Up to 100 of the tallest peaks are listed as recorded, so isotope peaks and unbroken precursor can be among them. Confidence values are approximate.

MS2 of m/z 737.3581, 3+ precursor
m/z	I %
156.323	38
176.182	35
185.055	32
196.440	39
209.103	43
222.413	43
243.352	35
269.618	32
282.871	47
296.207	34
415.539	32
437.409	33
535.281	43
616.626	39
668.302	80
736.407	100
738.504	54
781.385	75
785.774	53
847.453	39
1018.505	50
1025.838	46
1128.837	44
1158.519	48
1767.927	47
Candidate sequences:
- SSVLM(ox)DIHVAVTC(cam)SYQLDR 60%
- other 40%
Assigned peaks:
- y6, 781.39
- y17++, 1018.51
- b10++, 535.28

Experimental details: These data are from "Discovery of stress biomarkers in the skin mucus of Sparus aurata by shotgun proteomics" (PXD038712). In terms of species, the sample is from Sparus aurata. Conditions of this sample: material: skin mucus; treatment: hypoxia. Digested with trypsin. The instrument was Q Exactive.